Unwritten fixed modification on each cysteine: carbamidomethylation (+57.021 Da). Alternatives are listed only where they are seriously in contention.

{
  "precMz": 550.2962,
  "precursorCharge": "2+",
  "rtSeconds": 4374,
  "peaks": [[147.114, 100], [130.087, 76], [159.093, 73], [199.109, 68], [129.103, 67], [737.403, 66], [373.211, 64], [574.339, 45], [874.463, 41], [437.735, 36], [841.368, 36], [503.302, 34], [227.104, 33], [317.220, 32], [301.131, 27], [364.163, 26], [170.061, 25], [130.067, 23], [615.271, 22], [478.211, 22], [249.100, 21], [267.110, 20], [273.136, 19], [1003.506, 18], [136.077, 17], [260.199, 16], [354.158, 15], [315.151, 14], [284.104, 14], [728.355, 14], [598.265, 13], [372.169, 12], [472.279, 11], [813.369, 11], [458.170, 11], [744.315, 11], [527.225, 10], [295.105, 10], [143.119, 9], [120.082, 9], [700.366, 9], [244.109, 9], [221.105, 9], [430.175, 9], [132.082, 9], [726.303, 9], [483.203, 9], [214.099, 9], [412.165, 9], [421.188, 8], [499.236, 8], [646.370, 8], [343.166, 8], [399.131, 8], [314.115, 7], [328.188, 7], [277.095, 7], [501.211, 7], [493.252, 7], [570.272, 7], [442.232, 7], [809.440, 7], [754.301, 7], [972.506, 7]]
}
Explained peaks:
| m/z | ion |
|---|---|
| 147.114 | y1 +K |
| 373.211 | y3 +PE |
| 472.279 | y4 +V |
| 301.131 | b2 +WN |
| 129.103 | y1-H2O |
| 130.087 | y1-NH3 |
| 284.104 | b2-NH3 |
| 399.131 | b3-NH3 |
| 273.136 | a2 |
| 328.188 | internal DLV |
| 442.232 | internal NDLV |
| 159.093 | Imm-W |
Likeliest peptide: WNDLVVPEK [confident]
Elemental formula: C51H78N12O15 | Calculated mass: 1098.5710 Da | Bonds covered: 4 of 8 | Residues the ladder does not order: W1-N2, D3-V5, P7-E8

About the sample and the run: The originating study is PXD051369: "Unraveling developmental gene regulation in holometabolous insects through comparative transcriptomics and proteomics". The sample material stems from Bombyx mori. Sample conditions: material: whole animal; time: egg, freshly laid (white); stage: egg. Enzymatic digestion was performed using trypsin. Acquisition: HCD on Orbitrap Exploris 480.